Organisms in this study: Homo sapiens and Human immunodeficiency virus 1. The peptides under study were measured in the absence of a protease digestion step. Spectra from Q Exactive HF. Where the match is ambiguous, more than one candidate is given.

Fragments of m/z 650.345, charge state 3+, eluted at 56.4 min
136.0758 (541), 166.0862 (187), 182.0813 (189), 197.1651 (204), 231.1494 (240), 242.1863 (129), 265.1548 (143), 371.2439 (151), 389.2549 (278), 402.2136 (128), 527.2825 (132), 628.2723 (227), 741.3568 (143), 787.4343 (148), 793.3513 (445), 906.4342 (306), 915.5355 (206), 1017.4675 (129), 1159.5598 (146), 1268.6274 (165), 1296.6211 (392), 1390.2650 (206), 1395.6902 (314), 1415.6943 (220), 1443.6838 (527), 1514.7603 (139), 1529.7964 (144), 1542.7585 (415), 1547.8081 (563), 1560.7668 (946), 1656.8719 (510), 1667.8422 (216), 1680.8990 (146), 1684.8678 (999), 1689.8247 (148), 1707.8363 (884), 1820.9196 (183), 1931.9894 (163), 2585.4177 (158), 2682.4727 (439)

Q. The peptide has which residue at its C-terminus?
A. Phenylalanine (F)

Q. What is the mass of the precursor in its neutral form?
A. Computed: 1948.013 Da. Method: (m/z − 1.00728) × 3.

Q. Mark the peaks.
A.
  166.0862 y(1)
  265.1548 y(2)
  402.2136 y(3)
  793.3513 y(6)
  906.4342 y(7)
  1560.7668 y(13)
  1707.8363 y(14)
  1820.9196 y(15)
  242.1863 b(2)
  389.2549 b(3)
  787.4343 b(7)
  915.5355 b(8)
  1547.8081 b(13)
  1684.8678 b(14)
  628.2723 y(5)-H2O
  1017.4675 y(8)-NH3
  1542.7585 y(13)-H2O
  1689.8247 y(14)-H2O
  371.2439 b(3)-H2O
  1529.7964 b(13)-H2O
  1667.8422 b(14)-NH3
  1656.8719 a(14)
  527.2825 int(PATEK)

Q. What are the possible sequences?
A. KIFPATEKQIFEDHVF [99%]

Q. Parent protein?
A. Calcium-binding and coiled-coil domain-containing protein 2 (CALCOCO2, Q13137, Homo sapiens), residues 427 to 442.

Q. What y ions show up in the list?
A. y1, y2, y3, y6, y7, y13, y14 and y15.

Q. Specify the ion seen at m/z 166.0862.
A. Assignment for m/z 166.0862: y(1), i.e. the last residue (F), charge 1+.